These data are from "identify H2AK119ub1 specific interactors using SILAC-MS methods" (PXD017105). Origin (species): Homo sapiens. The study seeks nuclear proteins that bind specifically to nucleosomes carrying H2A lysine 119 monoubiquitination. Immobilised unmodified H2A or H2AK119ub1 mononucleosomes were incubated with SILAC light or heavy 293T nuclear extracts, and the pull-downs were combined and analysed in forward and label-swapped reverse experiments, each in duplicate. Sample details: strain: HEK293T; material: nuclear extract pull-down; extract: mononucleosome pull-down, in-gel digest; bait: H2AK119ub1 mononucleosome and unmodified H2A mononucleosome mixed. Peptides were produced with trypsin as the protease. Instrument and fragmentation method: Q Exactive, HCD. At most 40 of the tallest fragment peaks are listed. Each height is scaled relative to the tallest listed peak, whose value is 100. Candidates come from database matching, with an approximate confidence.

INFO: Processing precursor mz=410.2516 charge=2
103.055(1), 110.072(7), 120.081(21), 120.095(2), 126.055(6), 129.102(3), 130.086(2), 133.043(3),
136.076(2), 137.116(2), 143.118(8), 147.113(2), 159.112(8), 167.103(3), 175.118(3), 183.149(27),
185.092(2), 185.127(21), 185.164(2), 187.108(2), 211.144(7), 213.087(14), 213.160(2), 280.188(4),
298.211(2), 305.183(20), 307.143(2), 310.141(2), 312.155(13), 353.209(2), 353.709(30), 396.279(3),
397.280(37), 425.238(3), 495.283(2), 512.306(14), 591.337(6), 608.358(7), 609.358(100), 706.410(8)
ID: LPPDVLR(+10), 0.99
Modifications: a heavy SILAC label on R7
Elemental formula: C31[13C]6H64N6[15N]4O10
Precursor error: -0.4 ppm
Share of listed intensity explained: 76%
Backbone bonds with an ion: 6 of 6
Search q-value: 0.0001
Neutral mass: 818.489 Da
Identified fragments: 185.127 = y1, 298.211 = y2, 397.280 = y3, 512.306 = y4, 609.358 = y5, 305.183 = y5^2+, 706.410 = y6, 353.709 = y6^2+, 211.144 = b2, 495.283 = y4-NH3, 183.149 = a2, 185.092 = PD-CO internal, 185.164 = VL-CO internal, 213.087 = PD internal, 213.160 = VL internal, 310.141 = PPD internal, 312.155 = PDV internal, 425.238 = PDVL internal